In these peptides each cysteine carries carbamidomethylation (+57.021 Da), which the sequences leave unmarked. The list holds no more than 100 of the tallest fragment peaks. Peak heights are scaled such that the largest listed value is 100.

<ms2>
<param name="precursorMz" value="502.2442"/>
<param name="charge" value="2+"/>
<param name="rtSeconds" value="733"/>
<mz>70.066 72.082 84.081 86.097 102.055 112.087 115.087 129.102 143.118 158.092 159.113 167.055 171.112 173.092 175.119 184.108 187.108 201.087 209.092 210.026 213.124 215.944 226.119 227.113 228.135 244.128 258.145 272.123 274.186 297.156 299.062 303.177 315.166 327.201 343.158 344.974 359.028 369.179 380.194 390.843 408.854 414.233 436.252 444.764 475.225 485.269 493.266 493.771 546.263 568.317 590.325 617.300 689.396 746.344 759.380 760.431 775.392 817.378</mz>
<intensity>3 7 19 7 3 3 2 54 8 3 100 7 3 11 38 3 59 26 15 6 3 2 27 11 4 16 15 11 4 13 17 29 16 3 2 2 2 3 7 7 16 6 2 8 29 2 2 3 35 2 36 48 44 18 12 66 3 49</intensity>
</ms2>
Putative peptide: SVAEAAGDAGR
Confidence: 0.99
Molecular formula: C39H66N14O17; Theoretical neutral mass: 1002.4730 Da; Intensity explained: 53%; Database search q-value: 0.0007; Protein match: Short-chain dehydrogenase/reductase SDR (FRAAL1958, Q0RPC5); Precursor neutral mass: 1002.474 Da
Marked peaks: 72.082 immonium V; 102.055 immonium E; 112.087 immonium R-NH3; 143.118 int VA-CO; 158.092 y1-NH3; 159.113 a2; 171.112 int VA; 173.092 int AE-CO; 175.119 y1; 187.108 b2; 201.087 int AE; 258.145 b3; 272.123 int AEA; 303.177 y3; 343.158 int AEAA; 369.179 b4-H2O; 475.225 y5; 546.263 y6; 617.300 y7; 746.344 y8; 817.378 y9

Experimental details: The sample analysed here came from Frankia alni. Proteogenomic comparison of the nitrogen-fixing actinobacterium Frankia alni in symbiosis (Alnus glutinosa root nodules, 21 days after inoculation) with nitrogen-replete pure cultures grown on propionate and ammonium. Proteins were quantified by spectral counting to find those more or less abundant in nodules. Sample details: strain: ACN14a. The digestion used trypsin. The peptides were measured on Q Exactive HF.